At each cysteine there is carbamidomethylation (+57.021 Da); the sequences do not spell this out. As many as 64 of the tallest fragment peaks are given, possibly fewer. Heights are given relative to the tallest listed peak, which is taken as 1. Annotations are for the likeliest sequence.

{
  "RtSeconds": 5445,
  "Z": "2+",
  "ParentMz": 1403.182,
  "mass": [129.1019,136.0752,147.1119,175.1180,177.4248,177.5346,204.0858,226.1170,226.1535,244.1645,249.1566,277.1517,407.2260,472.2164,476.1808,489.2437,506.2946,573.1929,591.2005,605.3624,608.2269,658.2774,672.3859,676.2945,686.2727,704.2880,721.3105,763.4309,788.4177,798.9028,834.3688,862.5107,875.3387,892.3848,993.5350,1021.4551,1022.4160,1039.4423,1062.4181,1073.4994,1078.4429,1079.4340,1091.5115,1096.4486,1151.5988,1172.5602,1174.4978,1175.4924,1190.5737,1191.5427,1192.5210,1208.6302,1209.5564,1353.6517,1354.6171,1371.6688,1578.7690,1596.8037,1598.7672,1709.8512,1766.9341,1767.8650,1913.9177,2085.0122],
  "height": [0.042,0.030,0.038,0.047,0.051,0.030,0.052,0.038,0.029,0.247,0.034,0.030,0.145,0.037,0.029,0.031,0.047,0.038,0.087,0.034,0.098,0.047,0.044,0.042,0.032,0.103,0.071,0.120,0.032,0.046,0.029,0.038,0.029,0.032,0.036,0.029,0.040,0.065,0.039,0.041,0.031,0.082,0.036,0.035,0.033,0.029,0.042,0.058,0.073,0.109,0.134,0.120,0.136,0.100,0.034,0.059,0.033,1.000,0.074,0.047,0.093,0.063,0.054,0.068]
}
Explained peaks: y1-H2O (129.1019); immonium Y (136.0752); y1 (147.1119); int(PQ) (226.1170); y2-H2O (226.1535); y2 (244.1645); y3 (407.2260); y4 (506.2946); b6-NH3 (591.2005); y5 (605.3624); b6 (608.2269); b7-NH3 (704.2880); b7 (721.3105); y7 (763.4309); y15^2 (798.9028); b9-NH3 (875.3387); b9 (892.3848); y9 (993.5350); b10-NH3 (1022.4160); b10 (1039.4423); b11-H2O (1078.4429); b11-NH3 (1079.4340); y11 (1151.5988); b12-H2O (1191.5427); b12-NH3 (1192.5210); y12 (1208.6302); b12 (1209.5564); y15 (1596.8037); y20 (2085.0122)
Peptide matches:
* GNYDSAIGNFGIPQYGGTMVGTVVYPK: near certain
Mods: none
Molecular formula: C127H189N31O39S
Explained intensity: 66%
Bonds covered: 14 of 26
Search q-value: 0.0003
Measured neutral mass: 2804.349 Da

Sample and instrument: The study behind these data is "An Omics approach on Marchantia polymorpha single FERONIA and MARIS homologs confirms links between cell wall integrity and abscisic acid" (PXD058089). Sample: Marchantia polymorpha. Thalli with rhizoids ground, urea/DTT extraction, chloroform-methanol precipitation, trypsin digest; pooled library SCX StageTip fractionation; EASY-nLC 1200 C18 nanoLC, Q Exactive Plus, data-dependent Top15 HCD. Experimental condition: run type: fraction series; material: thallus with rhizoids; pooled conditions: Tak-1, Tak-2, Mpfer-1, Mpmri-1; extract: strong cation exchange fractionation; fraction: SCX fraction 5. The proteins underwent trypsin digestion. Acquisition details: instrument Q Exactive Plus, fragmentation HCD.